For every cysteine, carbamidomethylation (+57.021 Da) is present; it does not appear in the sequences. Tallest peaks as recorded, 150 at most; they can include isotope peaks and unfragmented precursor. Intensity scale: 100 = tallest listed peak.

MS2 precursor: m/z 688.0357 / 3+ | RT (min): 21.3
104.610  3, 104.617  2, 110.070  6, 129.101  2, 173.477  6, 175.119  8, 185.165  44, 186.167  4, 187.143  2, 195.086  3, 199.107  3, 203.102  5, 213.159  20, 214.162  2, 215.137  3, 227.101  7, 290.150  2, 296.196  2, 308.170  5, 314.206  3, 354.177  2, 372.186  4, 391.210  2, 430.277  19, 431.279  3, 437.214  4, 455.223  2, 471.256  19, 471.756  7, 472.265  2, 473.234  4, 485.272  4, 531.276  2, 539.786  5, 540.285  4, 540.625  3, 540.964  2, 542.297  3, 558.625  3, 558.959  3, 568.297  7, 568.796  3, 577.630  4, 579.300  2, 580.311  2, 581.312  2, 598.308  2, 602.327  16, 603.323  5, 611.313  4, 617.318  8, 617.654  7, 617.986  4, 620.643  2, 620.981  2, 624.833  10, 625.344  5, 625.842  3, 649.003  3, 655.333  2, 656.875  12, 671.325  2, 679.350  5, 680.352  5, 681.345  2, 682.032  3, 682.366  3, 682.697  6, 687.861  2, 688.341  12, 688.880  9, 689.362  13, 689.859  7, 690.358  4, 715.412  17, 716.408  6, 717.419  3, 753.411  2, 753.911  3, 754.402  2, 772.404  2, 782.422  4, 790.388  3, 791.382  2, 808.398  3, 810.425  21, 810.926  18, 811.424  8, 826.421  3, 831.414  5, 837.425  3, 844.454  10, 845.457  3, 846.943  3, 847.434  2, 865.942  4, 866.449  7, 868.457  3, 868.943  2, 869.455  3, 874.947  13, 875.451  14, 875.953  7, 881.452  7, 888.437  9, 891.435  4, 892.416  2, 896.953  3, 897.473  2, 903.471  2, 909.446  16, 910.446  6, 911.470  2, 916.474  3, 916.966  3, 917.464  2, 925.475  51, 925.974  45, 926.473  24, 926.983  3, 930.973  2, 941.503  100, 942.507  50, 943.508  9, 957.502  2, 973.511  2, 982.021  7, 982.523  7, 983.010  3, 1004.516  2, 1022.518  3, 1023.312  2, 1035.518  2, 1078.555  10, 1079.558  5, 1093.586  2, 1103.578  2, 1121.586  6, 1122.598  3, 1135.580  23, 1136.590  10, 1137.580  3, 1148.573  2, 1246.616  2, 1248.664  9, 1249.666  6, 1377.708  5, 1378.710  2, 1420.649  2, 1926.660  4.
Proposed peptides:
#1 VLTEK(+114.04)ELGHPEIGDAIAR (secure, 99%)
Mods: a diglycine remnant of ubiquitin on K5
Explained intensity: 73%
Cleavages seen: 14 of 17
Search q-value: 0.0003
Protein match: Farnesyl pyrophosphate synthase (Fdps, Q920E5)
Protein positions: 27-44
Organism: Mus musculus
Measured neutral mass: 2061.085 Da
Order not fixed by the main ion series: G13-D14, A15-A17
Peaks accounted for: 175.119 (y1); 430.277 (y4); 602.327 (y6); 715.412 (y7); 844.454 (y8); 941.503 (y9); 471.256 (y9^2+); 1078.555 (y10); 539.786 (y10^2+); 1135.580 (y11); 568.297 (y11^2+); 1248.664 (y12); 624.833 (y12^2+); 1377.708 (y13); 810.425 (y14^2+); 874.947 (y15^2+); 925.475 (y16^2+); 617.318 (y16^3+); 982.021 (y17^2+); 213.159 (b2); 314.206 (b3); 1121.586 (b9); 531.276 (y10-17^2+); 865.942 (y15-18^2+); 866.449 (y15-17^2+); 916.474 (y16-18^2+); 973.511 (y17-17^2+); 296.196 (b3-18); 1103.578 (b9-18); 808.398 (b14-17^2+); 185.165 (a2); 682.032 (prec-18^3+); 187.143 (LT-28 internal); 195.086 (GH internal); 199.107 (PE-28 internal); 215.137 (LT internal); 227.101 (PE internal); 308.170 (LGH internal); 354.177 (EK(+114.04)-18 internal); 372.186 (EK(+114.04) internal); 437.214 (ELGH internal); 455.223 (TEK(+114.04)-18 internal); 473.234 (TEK(+114.04) internal); 485.272 (K(+114.04)EL internal); 110.070 (imm H); 186.167 (a2 isotope); 214.162 (b2 isotope); 431.279 (y4 isotope); 471.756 (y9^2+ isotope); 540.285 (y10^2+ isotope); 568.796 (y11^2+ isotope); 617.654 (y16^3+ isotope); 617.986 (y16^3+ 2nd isotope); 682.366 (prec-18^3+ isotope); 682.697 (prec-18^3+ 2nd isotope); 810.926 (y14^2+ isotope); 811.424 (y14^2+ 2nd isotope); 845.457 (y8 isotope); 875.451 (y15^2+ isotope); 875.953 (y15^2+ 2nd isotope); 925.974 (y16^2+ isotope); 926.473 (y16^2+ 2nd isotope); 926.983 (y16^2+ 3rd isotope); 942.507 (y9 isotope); 943.508 (y9 2nd isotope); 982.523 (y17^2+ isotope); 1079.558 (y10 isotope); 1122.598 (b9 isotope); 1136.590 (y11 isotope); 1249.666 (y12 isotope); 1378.710 (y13 isotope)

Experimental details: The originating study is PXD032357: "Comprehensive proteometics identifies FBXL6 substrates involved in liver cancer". Organism: Mus musculus. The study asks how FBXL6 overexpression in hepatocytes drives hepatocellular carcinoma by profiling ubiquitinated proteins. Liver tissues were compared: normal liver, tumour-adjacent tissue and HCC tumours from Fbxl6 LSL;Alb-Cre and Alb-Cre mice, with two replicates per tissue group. Recorded for this sample: material: liver tissue; health: tumour-adjacent tissue. Digestion protease: trypsin. Note that the data were acquired on Orbitrap Fusion with HCD fragmentation.